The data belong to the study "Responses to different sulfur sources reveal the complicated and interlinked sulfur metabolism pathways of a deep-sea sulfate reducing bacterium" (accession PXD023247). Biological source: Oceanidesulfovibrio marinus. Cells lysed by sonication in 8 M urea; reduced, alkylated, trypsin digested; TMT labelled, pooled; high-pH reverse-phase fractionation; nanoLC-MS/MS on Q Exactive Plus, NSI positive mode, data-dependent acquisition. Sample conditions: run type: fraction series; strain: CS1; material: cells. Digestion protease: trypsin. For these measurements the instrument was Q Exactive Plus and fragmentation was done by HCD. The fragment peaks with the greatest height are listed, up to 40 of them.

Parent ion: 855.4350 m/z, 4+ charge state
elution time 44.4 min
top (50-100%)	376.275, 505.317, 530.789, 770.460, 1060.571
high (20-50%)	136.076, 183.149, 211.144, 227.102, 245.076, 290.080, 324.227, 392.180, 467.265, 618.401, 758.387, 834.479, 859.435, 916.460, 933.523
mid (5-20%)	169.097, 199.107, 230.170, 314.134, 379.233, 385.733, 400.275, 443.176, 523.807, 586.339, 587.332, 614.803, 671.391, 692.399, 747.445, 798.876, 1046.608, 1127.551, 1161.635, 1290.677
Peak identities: 136.076 (Y immonium), 169.097 (int PA), 183.149 (int PI-CO), 199.107 (int PE-CO), 211.144 (int PI), 227.102 (int PE), 230.170 (cleaved tag), 314.134 (int PES), 324.227 (int PIL), 376.275 (y1), 379.233 (int PAPI), 400.275 (b2), 443.176 (int PESE), 505.317 (y2), 530.789 (y7++), 586.339 (b4), 587.332 (y8++), 618.401 (y3), 692.399 (y10++), 747.445 (y4), 758.387 (b6), 834.479 (y5), 859.435 (b7), 916.460 (b8), 1060.571 (y7), 1127.551 (b10)
Proposed sequence: [TMT6plex]-AVGEGDTGPNTGGM[Oxidation]GAYSPAPILPESELEK[TMT6plex] 90%
Mods: a TMT 6/10/11-plex tag on the N-terminus, oxidation on M14 and a TMT 6/10/11-plex tag on K30; Formula: C142[13C]8H238N34[15N]2O52S; Calculated monoisotopic mass: 3417.7016 Da; Precursor error: +2.7 ppm; Explained intensity: 69%; Protein match: Phosphoribosylamine--glycine ligase (purD, A0ABX6NHR4); Residues: 215-244; Organism: Oceanidesulfovibrio marinus; Order taken from the database: A1-V2, G3-E4, G5-D6, P9-N10, T11-A20, P21-I22, P24-E25